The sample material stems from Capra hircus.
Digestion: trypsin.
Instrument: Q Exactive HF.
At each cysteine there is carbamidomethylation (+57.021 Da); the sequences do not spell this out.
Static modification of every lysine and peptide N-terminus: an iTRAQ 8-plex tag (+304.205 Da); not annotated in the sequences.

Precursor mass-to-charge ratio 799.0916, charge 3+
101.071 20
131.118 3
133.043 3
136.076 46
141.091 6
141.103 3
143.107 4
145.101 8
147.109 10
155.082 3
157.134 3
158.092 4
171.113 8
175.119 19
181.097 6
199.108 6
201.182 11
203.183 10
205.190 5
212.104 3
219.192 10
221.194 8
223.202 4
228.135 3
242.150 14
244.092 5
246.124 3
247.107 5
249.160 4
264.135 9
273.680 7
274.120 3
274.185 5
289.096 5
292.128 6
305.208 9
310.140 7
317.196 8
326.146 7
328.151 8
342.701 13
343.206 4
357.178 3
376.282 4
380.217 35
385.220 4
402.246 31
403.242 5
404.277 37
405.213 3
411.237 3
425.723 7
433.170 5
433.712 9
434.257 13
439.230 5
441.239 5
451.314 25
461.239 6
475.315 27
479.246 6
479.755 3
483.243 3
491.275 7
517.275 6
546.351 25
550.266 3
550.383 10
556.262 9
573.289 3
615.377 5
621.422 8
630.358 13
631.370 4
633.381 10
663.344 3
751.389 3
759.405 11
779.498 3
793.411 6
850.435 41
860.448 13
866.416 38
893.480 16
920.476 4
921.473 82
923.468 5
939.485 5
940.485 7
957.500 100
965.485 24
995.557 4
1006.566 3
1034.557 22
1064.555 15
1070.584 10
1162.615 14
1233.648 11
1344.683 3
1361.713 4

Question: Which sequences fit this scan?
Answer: VAASCGAIQYIPTELDQVR [99%]

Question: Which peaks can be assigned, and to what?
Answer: imm(Q) 101.07, imm(C(cam)) 133.04, imm(Y) 136.08, y1-NH3 158.09, internal PT-CO 171.11, y1 175.12, internal PT-H2O 181.10, internal PT 199.11, internal QV 228.14, internal IQ 242.15, internal DQ 244.09, internal QY-CO 264.14, y2 274.19, internal CGA 289.10, internal QY 292.13, internal PTE-H2O 310.14, internal PTE 328.15, internal LDQ 357.18, a1 376.28, y3-NH3 385.22, y3 402.25, b1 404.28, internal IQY 405.21, b2 475.32, y8^2 479.25, y4 517.28, b3 546.35, internal PTELD 556.26, b4-H2O 615.38, y5 630.36, b4 633.38, y6 759.41, b5 793.41, b6 850.44, y7 860.45, a7 893.48, b7 921.47, y8-H2O 939.49, y8-NH3 940.49, y8 957.50, a8 1006.57, b8 1034.56, y9 1070.58, b9 1162.62, y10 1233.65, y11-NH3 1344.68, y11 1361.71